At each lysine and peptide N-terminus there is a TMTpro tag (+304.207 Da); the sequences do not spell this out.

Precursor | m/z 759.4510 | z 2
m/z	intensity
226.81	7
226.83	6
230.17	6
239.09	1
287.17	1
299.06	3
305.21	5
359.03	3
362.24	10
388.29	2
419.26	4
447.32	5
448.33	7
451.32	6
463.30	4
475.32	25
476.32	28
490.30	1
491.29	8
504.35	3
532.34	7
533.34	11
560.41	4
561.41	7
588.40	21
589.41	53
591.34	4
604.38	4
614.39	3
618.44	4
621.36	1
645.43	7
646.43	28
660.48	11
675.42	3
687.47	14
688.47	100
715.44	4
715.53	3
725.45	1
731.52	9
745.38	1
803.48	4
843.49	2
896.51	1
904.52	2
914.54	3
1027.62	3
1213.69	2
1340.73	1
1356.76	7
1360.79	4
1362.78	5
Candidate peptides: {"WIAQTYK": "90%"}
PTMs: only the fixed ones
Error: -1.6 ppm
Matched intensity: 11%
Bonds covered: 6 of 6
From protein: Methyltransferase-related protein (Bd1311, Q6MNE7)
Protein's organism: Bdellovibrio bacteriovorus
Measured neutral mass: 1516.887 Da
Order taken from the database: none
Identified fragments: b_1 = 491.29 | y_1 = 451.32 | intact tag = 305.21 | b_2 = 604.38 | y_3 = 715.44 | b_4 = 803.48 | a_1 = 463.30 | b_3 = 675.42 | y_6 = 1027.62 | y_5 = 914.54 | y_2 = 614.39 | y_4 = 843.49 | b_5 = 904.52 | y_5-H2O = 896.51

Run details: The sample analysed here came from Bdellovibrio bacteriovorus HD100. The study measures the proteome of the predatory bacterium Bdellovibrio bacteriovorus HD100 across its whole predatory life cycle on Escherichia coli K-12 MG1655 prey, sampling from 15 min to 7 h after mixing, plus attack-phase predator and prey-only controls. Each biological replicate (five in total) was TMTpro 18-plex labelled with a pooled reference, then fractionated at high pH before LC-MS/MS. Recorded for this sample: strain: HD100 and K-12 MG1655; material: cell pellet; genotype: wild type; medium: Ca/HEPES buffer. Proteolysis was carried out with trypsin. The mass spectrometer was Orbitrap Fusion Lumos.